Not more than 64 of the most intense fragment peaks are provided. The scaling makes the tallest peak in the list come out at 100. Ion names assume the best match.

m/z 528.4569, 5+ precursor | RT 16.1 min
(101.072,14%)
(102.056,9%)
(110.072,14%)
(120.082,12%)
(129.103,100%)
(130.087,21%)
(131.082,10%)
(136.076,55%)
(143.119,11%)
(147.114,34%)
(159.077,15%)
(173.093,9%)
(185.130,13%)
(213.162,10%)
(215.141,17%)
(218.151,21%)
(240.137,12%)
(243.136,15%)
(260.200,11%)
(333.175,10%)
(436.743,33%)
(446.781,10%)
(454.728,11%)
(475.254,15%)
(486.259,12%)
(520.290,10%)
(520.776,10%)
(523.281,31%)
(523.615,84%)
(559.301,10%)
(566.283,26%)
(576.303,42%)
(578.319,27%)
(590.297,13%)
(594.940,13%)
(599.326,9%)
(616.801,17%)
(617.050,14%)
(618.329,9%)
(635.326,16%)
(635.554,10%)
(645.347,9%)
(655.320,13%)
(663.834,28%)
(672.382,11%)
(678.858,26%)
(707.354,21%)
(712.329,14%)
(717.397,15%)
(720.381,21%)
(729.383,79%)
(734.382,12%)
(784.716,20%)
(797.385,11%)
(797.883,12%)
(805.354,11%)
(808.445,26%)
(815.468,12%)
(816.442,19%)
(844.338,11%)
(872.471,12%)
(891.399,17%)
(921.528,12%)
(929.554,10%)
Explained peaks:
129.103 → y1-H2O
136.076 → imm(Y)
576.303 → y6
147.114 → y1
218.151 → y2
130.087 → y1-NH3
784.716 → y21+++
891.399 → y16++
475.254 → y5
159.077 → b2
101.072 → imm(Q)
110.072 → imm(H)
590.297 → b16+++
805.354 → y14++
131.082 → a2
102.056 → imm(E)
First choice: TGQSIEKITADTDRDHYMTAGEAK
Confidence: 90%
Next best: none close
PTMs: none | Monoisotopic mass: 2637.2341 Da | Mass error: +5.3 ppm | Explained intensity: 33% | Bond coverage: 9 of 23 | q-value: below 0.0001 | Protein's organism: Acididesulfobacillus acetoxydans | Precursor neutral mass: 2637.248 Da | Order not fixed by the main ion series: T1-G2, S4-I8, T9-A10, D11-H16, Y17-M18, A20-E22

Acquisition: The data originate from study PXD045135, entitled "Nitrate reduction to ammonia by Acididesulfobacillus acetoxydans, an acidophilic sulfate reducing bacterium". The sample material stems from Acididesulfobacillus acetoxydans. Acididesulfobacillus acetoxydans, an acidophilic sulfate reducer, was grown with nitrate or sulfate as electron acceptor to find enzymes of dissimilatory nitrate reduction to ammonium. Comparative proteomics of four biological replicates per condition was performed. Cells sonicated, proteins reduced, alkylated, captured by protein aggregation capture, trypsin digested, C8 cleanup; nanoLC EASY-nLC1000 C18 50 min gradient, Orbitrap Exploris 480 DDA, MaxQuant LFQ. Sample conditions: strain: DSM 29876; material: cells; medium: anoxic basal medium with glycerol and yeast extract; time: mid-exponential phase; treatment: nitrate as electron acceptor (20 mM nitrate). Enzyme: trypsin. Mass spectrometer Orbitrap Exploris 480, fragmentation HCD.